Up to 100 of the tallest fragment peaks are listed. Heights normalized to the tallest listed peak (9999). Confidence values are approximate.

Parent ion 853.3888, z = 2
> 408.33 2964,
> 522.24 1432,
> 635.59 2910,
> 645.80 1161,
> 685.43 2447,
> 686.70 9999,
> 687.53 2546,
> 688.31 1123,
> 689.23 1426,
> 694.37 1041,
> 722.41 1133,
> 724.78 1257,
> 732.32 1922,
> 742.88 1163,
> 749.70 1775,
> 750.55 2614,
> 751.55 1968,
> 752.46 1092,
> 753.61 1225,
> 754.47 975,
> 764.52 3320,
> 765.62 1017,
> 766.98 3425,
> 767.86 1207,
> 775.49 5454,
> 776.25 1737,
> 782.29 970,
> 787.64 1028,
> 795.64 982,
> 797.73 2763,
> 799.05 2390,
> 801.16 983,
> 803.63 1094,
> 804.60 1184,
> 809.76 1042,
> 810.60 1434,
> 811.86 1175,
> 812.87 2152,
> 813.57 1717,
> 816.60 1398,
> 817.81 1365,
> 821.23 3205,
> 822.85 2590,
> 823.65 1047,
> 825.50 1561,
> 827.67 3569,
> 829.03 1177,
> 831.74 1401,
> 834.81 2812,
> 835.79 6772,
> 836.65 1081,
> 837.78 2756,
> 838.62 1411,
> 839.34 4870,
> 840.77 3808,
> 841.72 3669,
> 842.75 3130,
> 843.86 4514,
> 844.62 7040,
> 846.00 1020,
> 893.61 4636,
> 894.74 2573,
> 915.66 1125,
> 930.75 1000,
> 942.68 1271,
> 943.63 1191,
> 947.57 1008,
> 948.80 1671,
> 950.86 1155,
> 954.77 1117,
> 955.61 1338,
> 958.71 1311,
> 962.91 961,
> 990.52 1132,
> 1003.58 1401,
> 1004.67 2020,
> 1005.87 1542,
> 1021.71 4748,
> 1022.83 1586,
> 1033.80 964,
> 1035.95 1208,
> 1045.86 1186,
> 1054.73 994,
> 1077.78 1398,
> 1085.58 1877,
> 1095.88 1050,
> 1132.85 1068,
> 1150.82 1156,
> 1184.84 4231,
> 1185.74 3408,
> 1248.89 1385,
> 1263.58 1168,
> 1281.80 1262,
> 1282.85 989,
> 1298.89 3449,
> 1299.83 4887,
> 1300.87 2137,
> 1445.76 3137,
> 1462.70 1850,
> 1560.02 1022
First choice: GVSYDYQEENLFNK [99%]
Mods: none
Precursor mass error: -0.0 ppm
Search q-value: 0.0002
Observed mass: 1704.763 Da
Peaks accounted for: 408.33 (y3); 635.59 (y5); 764.52 (y6); 893.61 (y7); 1021.71 (y8); 1184.84 (y9); 1299.83 (y10); 1462.70 (y11); 732.32 (y11++); 775.49 (y12++); 522.24 (b5); 685.43 (b6); 813.57 (b7); 942.68 (b8); 1298.89 (b11); 1445.76 (b12); 1560.02 (b13); 795.64 (b7-H2O); 1281.80 (b11-NH3 or y10-H2O); 844.62 (precursor-H2O++); 765.62 (y6 iso1); 894.74 (y7 iso1); 1022.83 (y8 iso1); 1300.87 (y10 iso1)

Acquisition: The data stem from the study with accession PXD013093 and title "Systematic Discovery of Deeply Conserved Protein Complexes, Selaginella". The sample was prepared from Selaginella moellendorffii. Sample details: run type: fraction series; material: green tissue; extract: native protein extract, size exclusion chromatography; fraction: SEC fraction 06. The proteins were cleaved with trypsin. Spectrometer: Orbitrap Fusion Lumos. Expect fragment mass errors of up to 0.5 m/z.